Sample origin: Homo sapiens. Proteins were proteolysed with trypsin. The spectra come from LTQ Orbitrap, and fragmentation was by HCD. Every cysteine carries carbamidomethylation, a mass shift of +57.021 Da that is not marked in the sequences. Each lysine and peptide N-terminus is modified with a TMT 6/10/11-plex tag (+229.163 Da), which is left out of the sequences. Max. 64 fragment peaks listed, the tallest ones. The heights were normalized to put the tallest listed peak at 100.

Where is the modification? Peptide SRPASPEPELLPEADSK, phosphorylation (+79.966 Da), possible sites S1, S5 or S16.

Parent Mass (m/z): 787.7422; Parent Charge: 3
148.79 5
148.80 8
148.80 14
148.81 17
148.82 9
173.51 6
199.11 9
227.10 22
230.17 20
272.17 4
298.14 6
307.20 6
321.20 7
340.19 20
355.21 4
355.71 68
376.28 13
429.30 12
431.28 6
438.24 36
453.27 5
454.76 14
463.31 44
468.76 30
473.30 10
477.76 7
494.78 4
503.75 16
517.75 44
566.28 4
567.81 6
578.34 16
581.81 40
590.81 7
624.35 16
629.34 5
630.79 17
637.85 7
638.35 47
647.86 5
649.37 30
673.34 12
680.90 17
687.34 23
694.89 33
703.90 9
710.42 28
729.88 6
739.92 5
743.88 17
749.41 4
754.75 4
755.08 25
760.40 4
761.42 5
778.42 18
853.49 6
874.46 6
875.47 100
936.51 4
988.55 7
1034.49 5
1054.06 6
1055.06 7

Supporting ion data: b4(2+) at 321.20 and b2 at 473.30. Fit: S5, not S1. Compatible with y2 at 463.31, b7(2+) at 517.75 and y6 at 875.47: S5. Not compatible: S16. The modification is placed on S5, which gives SRPAS(+79.97)PEPELLPEADSK.

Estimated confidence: very strong
Ion assignments:
376.28 y1
463.31 y2
578.34 y3
649.37 y4
778.42 y5
875.47 y6
438.24 y6(2+)
988.55 y7
494.78 y7(2+)
473.30 b2
321.20 b4(2+)
1034.49 b7
517.75 b7(2+)
630.79 b9(2+)
687.34 b10(2+)
743.88 b11(2+)
760.40 y5-H2O
710.42 b5-H3PO4
355.71 b5-H3PO4(2+)
936.51 b7-H3PO4
468.76 b7-H3PO4(2+)
581.81 b9-H3PO4(2+)
638.35 b10-H3PO4(2+)
694.89 b11-H3PO4(2+)
755.08 prec-H3PO4(3+)
199.11 int PE-CO
227.10 int PE
298.14 int PEA
340.19 int PEL
453.27 int PELL
566.28 int PEPEL
230.17 tag ion